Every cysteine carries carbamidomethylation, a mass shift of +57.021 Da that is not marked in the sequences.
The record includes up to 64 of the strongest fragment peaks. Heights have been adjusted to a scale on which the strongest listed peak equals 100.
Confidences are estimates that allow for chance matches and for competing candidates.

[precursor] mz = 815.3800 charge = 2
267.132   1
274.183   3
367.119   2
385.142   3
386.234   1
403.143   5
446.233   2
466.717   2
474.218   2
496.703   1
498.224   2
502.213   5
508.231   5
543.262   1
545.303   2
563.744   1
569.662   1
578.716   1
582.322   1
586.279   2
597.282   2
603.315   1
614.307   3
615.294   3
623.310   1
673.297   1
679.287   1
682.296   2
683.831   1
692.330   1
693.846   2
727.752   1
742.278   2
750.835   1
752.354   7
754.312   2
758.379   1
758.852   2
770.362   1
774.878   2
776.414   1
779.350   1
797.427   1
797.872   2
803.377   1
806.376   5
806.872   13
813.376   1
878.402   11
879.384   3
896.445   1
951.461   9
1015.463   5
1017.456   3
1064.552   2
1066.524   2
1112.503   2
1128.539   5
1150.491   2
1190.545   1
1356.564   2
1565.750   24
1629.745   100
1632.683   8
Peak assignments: [(274.183, "y2 +VR"), (446.233, "y4 +GD"), (545.303, "y5 +V"), (692.330, "y6 +M[Oxidation]"), (878.402, "y8 +GE"), (1015.463, "y9 +H"), (508.231, "y9^2"), (1128.539, "y10 +I"), (614.307, "y11^2 +V"), (403.143, "b4"), (502.213, "b5 +V"), (615.294, "b6 +I"), (752.354, "b7 +H"), (1356.564, "b13"), (951.461, "y9-CH4SO"), (597.282, "b6-H2O"), (474.218, "a5"), (806.376, "precursor-H2O^2"), (1629.745, "precursor")]
Best hit: EDSAVIHGEM[Oxidation]VGDVR
Confidence in the match: 0.99
Modified residues: oxidation on M10
Formula: C66H108N20O26S
Calculated monoisotopic mass: 1628.7464 Da
Share of listed intensity explained: 62%
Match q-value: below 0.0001
Measured neutral mass: 1628.745 Da
Order not shown by the fragments: E1-A4, G8-E9, G12-D13, V14-R15

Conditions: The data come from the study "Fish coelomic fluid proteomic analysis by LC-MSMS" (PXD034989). Peptides were generated by digestion with trypsin. Source instrument: timsTOF Pro.